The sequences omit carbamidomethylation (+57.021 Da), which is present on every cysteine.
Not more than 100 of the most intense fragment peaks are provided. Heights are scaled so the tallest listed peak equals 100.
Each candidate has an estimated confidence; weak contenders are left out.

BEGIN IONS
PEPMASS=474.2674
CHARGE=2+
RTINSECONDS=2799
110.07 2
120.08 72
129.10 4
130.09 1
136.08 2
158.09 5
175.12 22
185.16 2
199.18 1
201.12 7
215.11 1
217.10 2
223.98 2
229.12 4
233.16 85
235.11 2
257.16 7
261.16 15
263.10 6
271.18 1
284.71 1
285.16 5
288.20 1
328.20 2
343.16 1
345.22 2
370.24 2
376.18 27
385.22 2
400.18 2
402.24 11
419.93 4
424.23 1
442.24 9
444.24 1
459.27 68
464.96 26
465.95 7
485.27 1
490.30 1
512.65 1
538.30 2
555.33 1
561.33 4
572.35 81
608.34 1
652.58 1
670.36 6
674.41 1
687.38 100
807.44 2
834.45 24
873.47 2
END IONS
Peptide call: IFDLGGGIR [high, 99%]
Mods: none | Calculated mass: 946.5236 Da | Mass error: -3.6 ppm | Bond coverage: 8 of 8 | Protein match: ADP-ribosylation factor-like protein 13B (ARL13B, Q3SXY8) | Residues: 69-77 | Species: Homo sapiens | Measured neutral mass: 946.520 Da | Order taken from the database: none
Peak identities: {"y1": 175.12, "y2": 288.20, "y3": 345.22, "y4": 402.24, "y5": 459.27, "y6": 572.35, "y7": 687.38, "y8": 834.45, "b2": 261.16, "b3": 376.18, "y1-17": 158.09, "y2-17": 271.18, "y3-17": 328.20, "y4-17": 385.22, "y5-17": 442.24, "y6-17": 555.33, "y7-17": 670.36, "a2": 233.16, "internal DL-28": 201.12, "internal DL": 229.12, "internal FD-28": 235.11, "internal FD": 263.10, "internal LGGG": 285.16, "internal DLGG": 343.16, "imm(F)": 120.08}

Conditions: Origin (species): Homo sapiens. Fragmentation | HCD.